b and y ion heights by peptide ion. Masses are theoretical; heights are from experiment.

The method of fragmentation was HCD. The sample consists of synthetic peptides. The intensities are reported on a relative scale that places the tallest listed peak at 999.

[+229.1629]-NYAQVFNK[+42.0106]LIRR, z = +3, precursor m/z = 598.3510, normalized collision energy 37
175.119, int 649 y1; 222.656, int 40 y3 2+; 279.198, int 40 y4 2+; 331.220, int 60 y2; 344.213, int 200 b1; 364.250, int 60 y5 2+; 421.272, int 60 y6 2+; 444.304, int 60 y3
494.806, int 70 y7 2+; 507.276, int 430 b2; 544.340, int 60 y8 2+; 557.388, int 70 y4; 578.314, int 629 b3; 608.370, int 60 y9 2+; 618.832, int 190 b8 2+; 643.888, int 100 y10 2+
706.372, int 999 b4; 725.420, int 140 y11 2+; 727.494, int 30 y5; 805.441, int 460 b5; 809.967, int 330 b11 2+; 841.537, int 80 y6; 952.509, int 70 b6; 988.605, int 50 y7
1066.552, int 60 b7; 1215.732, int 20 y9; 1236.657, int 30 b8

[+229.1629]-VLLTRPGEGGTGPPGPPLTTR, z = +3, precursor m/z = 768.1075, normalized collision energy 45
175.119, int 589 y1; 276.167, int 110 y2; 294.179, int 70 y5 2+; 329.239, int 599 b1; 342.706, int 70 y6 2+; 377.214, int 120 y3; 406.781, int 70 b5 2+; 419.743, int 30 y8 2+
442.323, int 619 b2; 468.269, int 40 y9 2+; 483.819, int 10 b7 2+; 490.298, int 50 y4; 548.340, int 90 b8 2+; 555.407, int 390 b3; 576.851, int 40 b9 2+; 587.351, int 160 y5
605.361, int 80 b10 2+; 655.885, int 120 b11 2+; 656.454, int 140 b4; 684.404, int 999 y6; 732.922, int 230 b13 2+; 741.425, int 220 y7; 745.884, int 20 y16 2+; 781.449, int 80 b14 2+
809.959, int 300 b15 2+; 812.556, int 30 b5; 838.478, int 390 y8; 858.486, int 10 b16 2+; 874.458, int 30 y18 2+; 931.000, int 20 y19 2+; 935.531, int 160 y9; 987.542, int 20 y20 2+
992.552, int 140 y10; 1093.600, int 40 y11; 1150.621, int 40 y12; 1207.643, int 100 y13; 1336.686, int 10 y14; 1367.784, int 50 b12; 1393.707, int 40 y15; 1490.760, int 140 y16

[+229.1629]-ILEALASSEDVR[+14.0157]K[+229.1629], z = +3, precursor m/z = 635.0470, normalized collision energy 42
273.700, int 20 y2 2+; 323.234, int 999 y3 2+; 343.254, int 260 b1; 376.276, int 240 y1; 380.748, int 50 y4 2+; 456.338, int 100 b2; 532.301, int 20 y7 2+; 567.819, int 30 y8 2+
585.381, int 170 b3; 624.361, int 20 y9 2+; 645.461, int 70 y3; 656.418, int 240 b4; 659.880, int 50 y10 2+; 724.401, int 40 y11 2+; 769.502, int 110 b5; 780.943, int 70 y12 2+
840.539, int 50 b6; 927.571, int 20 b7; 976.562, int 10 y6; 1063.594, int 30 y7; 1134.632, int 40 y8; 1247.716, int 20 y9; 1258.673, int 40 b10; 1318.753, int 20 y10
1447.795, int 10 y11

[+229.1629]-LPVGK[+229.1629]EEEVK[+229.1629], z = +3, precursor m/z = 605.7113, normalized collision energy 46
343.254, int 999 b1; 376.276, int 649 y1; 440.307, int 130 b2; 475.344, int 400 y2; 477.331, int 20 b5 2+; 539.375, int 100 b3; 541.852, int 30 b6 2+; 596.397, int 40 b4
604.387, int 230 y3; 606.374, int 40 b7 2+; 610.369, int 50 y6 2+; 638.879, int 160 y7 2+; 670.895, int 50 b8 2+; 688.414, int 90 y8 2+; 733.429, int 250 y4; 736.940, int 310 y9 2+
862.472, int 240 y5; 1276.751, int 40 y7

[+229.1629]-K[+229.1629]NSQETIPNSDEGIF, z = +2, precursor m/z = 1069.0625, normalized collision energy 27
587.428, int 50 b1; 630.372, int 490 b7 2+; 667.293, int 20 y6; 678.898, int 30 b8 2+; 701.471, int 30 b2; 735.919, int 90 b9 2+; 779.435, int 80 b10 2+; 788.503, int 20 b3
836.949, int 470 b11 2+; 878.389, int 779 y8; 901.470, int 320 b12 2+; 916.562, int 50 b4; 929.981, int 649 b13 2+; 986.523, int 659 b14 2+; 991.473, int 30 y9; 1045.604, int 110 b5
1146.652, int 260 b6; 1259.736, int 999 b7; 1470.832, int 30 b9